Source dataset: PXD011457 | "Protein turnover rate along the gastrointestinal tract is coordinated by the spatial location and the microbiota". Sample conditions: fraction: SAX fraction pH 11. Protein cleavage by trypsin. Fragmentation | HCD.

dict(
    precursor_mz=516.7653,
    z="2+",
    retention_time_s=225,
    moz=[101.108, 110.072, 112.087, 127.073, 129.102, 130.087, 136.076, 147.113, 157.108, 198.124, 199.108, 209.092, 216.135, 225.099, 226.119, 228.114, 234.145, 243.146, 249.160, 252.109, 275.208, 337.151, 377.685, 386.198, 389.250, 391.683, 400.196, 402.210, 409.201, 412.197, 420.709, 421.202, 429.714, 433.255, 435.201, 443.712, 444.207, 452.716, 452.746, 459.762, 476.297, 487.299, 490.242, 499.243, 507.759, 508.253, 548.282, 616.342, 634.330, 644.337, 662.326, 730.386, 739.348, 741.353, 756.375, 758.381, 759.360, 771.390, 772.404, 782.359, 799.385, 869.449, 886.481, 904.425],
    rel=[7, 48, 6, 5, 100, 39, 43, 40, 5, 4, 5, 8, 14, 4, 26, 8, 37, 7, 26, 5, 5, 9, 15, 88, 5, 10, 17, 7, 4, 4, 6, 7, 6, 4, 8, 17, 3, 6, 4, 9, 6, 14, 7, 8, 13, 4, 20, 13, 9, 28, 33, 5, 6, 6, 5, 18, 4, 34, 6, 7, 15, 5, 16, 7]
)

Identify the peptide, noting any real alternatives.
YIRDNHSK - 0.99

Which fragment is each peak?
  129.102 y1-H2O
  110.072 Imm-H
  136.076 Imm-Y
  147.113 y1
  130.087 y1-NH3
  234.145 y2
  771.390 a6
  662.326 b5
  249.160 a2
  548.282 b4
  443.712 b7(2+)
  400.196 b6(2+)
  799.385 b6
  216.135 y2-H2O
  507.759 p-H2O(2+)
  391.683 b6-NH3(2+)
  634.330 a5
  435.201 b7-NH3(2+)
  101.108 Imm-K
  782.359 b6-NH3
  739.348 y6-NH3
  112.087 Imm-R-NH3
  252.109 int. NH
  756.375 y6
  508.253 p-NH3(2+)
  225.099 int. HS
  433.255 b3

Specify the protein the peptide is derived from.
Mitochondrial antiviral-signaling protein (Mavs, Q8VCF0), residues 11 to 18.

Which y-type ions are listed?
y1, y2 and y6.

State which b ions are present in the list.
b3, b4, b5, b6 and b7.

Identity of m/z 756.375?
The ion at m/z 756.375 is y6, corresponding to the last 6 residues (RDNHSK), charge 1+.